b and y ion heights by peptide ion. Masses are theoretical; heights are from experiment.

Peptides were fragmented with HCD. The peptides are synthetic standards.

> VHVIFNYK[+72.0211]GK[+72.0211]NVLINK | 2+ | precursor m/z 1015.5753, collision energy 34
147.113 13 y1
237.135 100 b2
261.156 29 y2
336.203 96 b3
374.240 10 y3
449.287 11 b4
487.324 12 y4
586.392 5 y5
596.355 5 b5
700.435 7 y6
710.398 8 b6
722.883 8 b11++
772.417 6 b12++
873.462 10 b7
957.573 18 y8
1073.578 13 b8
1130.599 6 b9
1157.689 9 y9
1320.752 4 y10
1330.715 4 b10
1434.795 9 y11
1444.758 8 b11
1543.827 5 b12
1581.864 13 y12
1694.948 11 y13
1794.016 5 y14

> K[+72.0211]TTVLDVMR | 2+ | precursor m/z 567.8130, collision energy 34
175.119 38 y1
302.171 20 b2
306.159 5 y2
405.228 26 y3
502.287 1 b4
520.255 16 y4
633.339 38 y5
732.407 26 y6
833.455 100 y7
934.503 49 y8

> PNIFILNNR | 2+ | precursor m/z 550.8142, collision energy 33
175.119 8 y1
212.103 100 b2
289.162 3 y2
325.187 26 b3
403.205 13 y3
445.266 2 y7++
472.255 7 b4
516.289 41 y4
585.340 1 b5
629.373 55 y5
776.441 92 y6
889.525 47 y7
1003.568 40 y8

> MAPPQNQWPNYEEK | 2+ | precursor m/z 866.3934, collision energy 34
147.113 40 y1
203.085 13 b2
276.155 34 y2
405.198 14 y3
716.828 20 y11++
765.355 100 y12++
779.357 76 y6
1207.538 13 y9
1432.649 14 y11

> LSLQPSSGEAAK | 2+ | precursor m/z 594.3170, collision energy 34
147.113 3 y1
201.123 16 b2
218.150 3 y2
289.187 5 y3
314.207 3 b3
325.161 1 y7++
373.688 5 y8++
418.230 1 y4
442.266 3 b4
475.251 4 y5
562.283 6 y6
649.315 8 y7
746.368 100 y8
874.427 4 y9
970.484 1 b10
987.511 4 y10
1074.543 4 y11

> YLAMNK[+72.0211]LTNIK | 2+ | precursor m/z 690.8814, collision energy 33
147.113 18 y1
260.197 8 y2
277.155 69 b2
348.192 39 b3
374.240 17 y3
475.287 44 y4
517.289 5 y8++
588.372 31 y5
788.488 18 y6
793.391 5 b6
902.531 44 y7
906.475 4 b7
1033.571 43 y8
1104.608 100 y9
1217.692 5 y10

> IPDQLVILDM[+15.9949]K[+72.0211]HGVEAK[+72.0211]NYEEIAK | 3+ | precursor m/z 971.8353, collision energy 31
147.113 29 y1
211.144 19 b2
218.150 50 y2
326.171 17 b3
331.234 19 y3
454.230 100 b4
460.277 21 y4
567.314 22 b5
569.293 3 y9++
589.319 5 y5
666.382 22 b6
746.397 8 b12++
752.383 1 y6
774.908 5 b13++
779.466 12 b7
780.389 15 y13++
824.442 13 b14++
866.425 7 y7
880.447 12 y14++
888.964 5 b15++
892.550 2 b8
924.482 3 b16++
953.964 9 y15++
1007.577 2 b9
1011.478 24 y16++
1024.540 4 b17++
1066.542 4 y8
1068.020 28 y17++
1081.562 2 b18++
1124.562 50 y18++
1137.579 15 y9
1154.613 2 b10
1174.096 28 y19++
1230.638 14 y20++
1266.621 7 y10
1294.667 6 y21++
1348.678 1 b22++
1352.181 5 y22++
1365.690 10 y11
1400.707 2 y23++
1422.711 17 y12
1559.770 14 y13
1759.886 1 y14
1847.957 1 b16

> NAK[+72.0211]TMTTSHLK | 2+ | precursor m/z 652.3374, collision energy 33
147.113 17 y1
186.087 17 b2
260.197 8 y2
386.203 65 b3
397.256 18 y3
409.215 5 y7++
484.288 15 y4
487.251 9 b4
559.797 14 y9++
585.336 18 y5
618.292 6 b5
686.383 37 y6
817.424 56 y7
918.471 100 y8
1118.587 33 y9

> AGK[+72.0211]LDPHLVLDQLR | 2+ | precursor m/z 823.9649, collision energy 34
129.066 2 b2
175.119 13 y1
288.203 4 y2
329.182 66 b3
416.262 27 y3
442.266 6 b4
497.296 19 y8++
502.282 4 b9++
531.289 9 y4
545.822 32 y9++
557.293 6 b5
603.336 1 y10++
644.373 19 y5
659.878 2 y11++
743.441 32 y6
759.936 5 y12++
788.446 4 y13++
791.405 7 b7
856.525 38 y7
904.489 7 b8
993.584 14 y8
1003.557 6 b9
1090.637 100 y9
1116.641 2 b10
1205.664 24 y10
1231.668 5 b11
1318.748 10 y11
1359.727 1 b12
1472.811 1 b13

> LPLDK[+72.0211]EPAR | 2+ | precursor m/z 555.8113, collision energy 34
175.119 11 y1
211.144 25 b2
246.156 1 y2
324.228 2 b3
336.687 1 y5++
343.209 23 y3
394.201 1 y6++
439.255 3 b4
450.743 3 y7++
472.251 11 y4
499.269 100 y8++
639.371 2 b5
672.367 30 y5
768.414 1 b6
787.394 72 y6
900.479 69 y7
997.531 29 y8

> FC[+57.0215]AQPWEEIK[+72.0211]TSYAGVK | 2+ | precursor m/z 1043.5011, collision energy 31
147.113 15 y1
246.181 3 y2
303.203 18 y3
374.240 8 y4
537.303 14 y5
624.335 35 y6
725.383 32 y7
731.837 2 b11++
790.334 3 b6
790.404 18 y13++
854.433 7 y14++
925.499 21 y8
969.967 8 y16++
970.448 4 b16++
1038.583 16 y9
1167.626 13 y10
1296.668 31 y11
1482.747 10 y12
1579.800 100 y13

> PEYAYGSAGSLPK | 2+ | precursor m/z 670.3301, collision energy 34
147.113 67 y1
227.103 57 b2
244.166 100 y2
357.250 8 y3
390.166 28 b3
444.282 10 y4
461.203 43 b4
716.394 19 y8
879.457 18 y9
950.494 13 y10
1113.557 19 y11
1242.600 13 y12

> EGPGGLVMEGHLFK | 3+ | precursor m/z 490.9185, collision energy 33
147.113 63 y1
187.071 5 b2
204.136 2 y3++
272.666 4 y4++
284.124 1 b3
294.181 26 y2
301.176 9 y5++
341.146 3 b4
365.698 2 y6++
398.167 2 b5
407.265 20 y3
431.218 13 y7++
480.752 16 y8++
511.251 4 b6
537.294 1 y9++
544.324 12 y4
565.805 4 y10++
594.316 9 y11++
601.346 48 y5
642.842 4 y12++
730.388 74 y6
741.360 2 b8
861.429 100 y7
960.497 39 y8
1073.581 2 y9
1130.603 2 y10
1187.624 8 y11

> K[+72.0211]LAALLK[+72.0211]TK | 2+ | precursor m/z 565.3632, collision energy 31
147.113 24 y1
248.160 7 y2
314.207 37 b2
385.245 31 b3
408.763 1 y7++
448.277 22 y3
456.282 7 b4
465.305 1 y8++
561.361 19 y4
569.366 12 b5
674.445 15 y5
682.450 3 b6
745.482 27 y6
816.519 100 y7
882.566 1 b7
929.603 18 y8